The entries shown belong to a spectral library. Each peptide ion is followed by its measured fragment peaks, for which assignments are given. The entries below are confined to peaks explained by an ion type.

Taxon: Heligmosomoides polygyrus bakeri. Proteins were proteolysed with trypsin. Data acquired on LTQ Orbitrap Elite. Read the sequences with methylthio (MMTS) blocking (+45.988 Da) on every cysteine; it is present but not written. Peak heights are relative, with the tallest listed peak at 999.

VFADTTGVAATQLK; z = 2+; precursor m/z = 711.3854
120.080: 310 [imm. F], 147.112: 44 [y1], 157.099: 15 [GV internal], 187.071: 20 [AD internal], 217.083: 35 [DT internal], 219.147: 999 [a2], 247.144: 739 [b2], 270.108: 21 [ADT-H2O internal]
288.119: 54 [ADT internal], 318.180: 142 [b3], 334.140: 124 [FAD internal], 433.208: 105 [b4], 435.185: 42 [FADT internal], 486.281: 21 [y10-H2O++], 506.262: 22 [a5], 516.246: 33 [b5-H2O]
534.256: 45 [b5], 543.794: 25 [y11-H2O++], 560.342: 135 [y5], 579.313: 38 [y12-H2O++], 617.295: 39 [b6-H2O], 631.378: 310 [y6], 635.303: 14 [b6], 652.847: 45 [y13-H2O++]
661.852: 27 [y13++], 674.314: 24 [b7-H2O], 702.381: 31 [precursor-H2O++], 730.448: 92 [y7], 773.386: 12 [b8-H2O], 787.469: 414 [y8], 791.391: 17 [b8], 870.510: 14 [y9-H2O]
888.516: 329 [y9], 971.550: 17 [y10-H2O], 989.563: 236 [y10], 1086.581: 34 [y11-H2O], 1104.589: 300 [y11], 1157.615: 63 [y12-H2O], 1175.626: 544 [y12], 1322.695: 44 [y13]
Estimated confidence: confident